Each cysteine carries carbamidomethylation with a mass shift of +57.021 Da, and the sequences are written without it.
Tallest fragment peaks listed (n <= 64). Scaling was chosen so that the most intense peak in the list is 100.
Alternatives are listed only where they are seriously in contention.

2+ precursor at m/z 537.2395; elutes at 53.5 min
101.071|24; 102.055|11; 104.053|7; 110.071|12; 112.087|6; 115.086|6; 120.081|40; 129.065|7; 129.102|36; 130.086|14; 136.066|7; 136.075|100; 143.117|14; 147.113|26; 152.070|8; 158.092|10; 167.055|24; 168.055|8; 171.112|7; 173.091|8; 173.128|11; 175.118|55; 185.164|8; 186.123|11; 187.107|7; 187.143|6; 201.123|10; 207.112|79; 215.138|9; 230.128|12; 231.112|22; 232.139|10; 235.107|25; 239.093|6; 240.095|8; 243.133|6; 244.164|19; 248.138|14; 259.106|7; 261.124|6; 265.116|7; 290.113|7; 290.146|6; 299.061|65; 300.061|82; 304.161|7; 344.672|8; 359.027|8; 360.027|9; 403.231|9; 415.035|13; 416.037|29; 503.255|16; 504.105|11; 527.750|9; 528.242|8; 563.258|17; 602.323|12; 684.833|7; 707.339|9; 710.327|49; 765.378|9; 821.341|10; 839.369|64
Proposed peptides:
1) AYEFCVER (confidence 0.99)
PTMs: only the fixed ones | Monoisotopic mass: 1072.4648 Da | Intensity explained: 40% | Bond coverage: 6 of 7 | Measured neutral mass: 1072.464 Da | Residues the ladder does not order: A1-Y2
Peak identities:
- y1, 175.118
- y2, 304.161
- y3, 403.231
- y4, 563.258
- y5, 710.327
- y6, 839.369
- b2, 235.107
- y1-NH3, 158.092
- a2, 207.112
- E immonium, 102.055
- R-NH3 immonium, 112.087
- F immonium, 120.081
- Y immonium, 136.075

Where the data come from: The sample material stems from Marchantia polymorpha. Sample details: run type: fraction series; material: thallus with rhizoids; pooled conditions: Tak-1, Tak-2, Mpfer-1, Mpmri-1; extract: strong cation exchange fractionation; fraction: SCX fraction 7. Digested with trypsin. MS instrument: Q Exactive Plus | fragmentation: HCD.